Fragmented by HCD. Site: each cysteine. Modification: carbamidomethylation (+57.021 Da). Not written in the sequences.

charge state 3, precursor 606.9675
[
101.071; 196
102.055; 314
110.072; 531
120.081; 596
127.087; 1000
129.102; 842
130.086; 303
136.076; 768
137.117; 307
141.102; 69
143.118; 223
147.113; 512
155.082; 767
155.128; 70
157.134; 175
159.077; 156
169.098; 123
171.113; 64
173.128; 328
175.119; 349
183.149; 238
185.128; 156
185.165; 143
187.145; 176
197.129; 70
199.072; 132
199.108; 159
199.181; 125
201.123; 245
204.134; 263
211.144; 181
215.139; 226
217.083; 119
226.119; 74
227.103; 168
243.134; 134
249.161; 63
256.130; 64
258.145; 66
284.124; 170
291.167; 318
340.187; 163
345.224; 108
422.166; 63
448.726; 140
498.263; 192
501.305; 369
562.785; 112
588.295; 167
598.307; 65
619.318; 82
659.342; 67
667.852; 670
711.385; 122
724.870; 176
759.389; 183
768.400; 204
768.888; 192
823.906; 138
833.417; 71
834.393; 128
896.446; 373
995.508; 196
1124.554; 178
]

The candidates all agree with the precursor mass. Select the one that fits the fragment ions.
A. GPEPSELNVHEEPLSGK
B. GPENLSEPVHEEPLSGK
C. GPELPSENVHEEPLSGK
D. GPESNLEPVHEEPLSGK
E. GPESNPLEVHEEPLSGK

E. Tally of matched b and y ions: 12 for A, 12 for B, 12 for C, 14 for D and 17 for E.

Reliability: firm, 99%
Ion assignments: 102.055 immonium E, 110.072 immonium H, 127.087 a2, 129.102 y1-H2O, 130.086 y1-NH3, 147.113 y1, 155.082 b2, 173.128 int LS-CO, 183.149 int PL-CO, 199.072 int ES-H2O, 199.108 int PE-CO, 201.123 int LS, 204.134 y2, 211.144 int PL, 215.139 int LE-CO, 217.083 int ES, 227.103 int PE, 243.134 int LE, 256.130 a3, 258.145 int LSG, 284.124 b3, 291.167 y3, 340.187 int PLE, 448.726 y8 2+, 498.263 y9 2+, 501.305 y5, 562.785 y10 2+, 619.318 y11 2+, 659.342 y12-NH3 2+, 667.852 y12 2+, 724.870 y13 2+, 759.389 y7, 768.400 y14 2+, 823.906 y15-H2O 2+, 896.446 y8, 995.508 y9, 1124.554 y10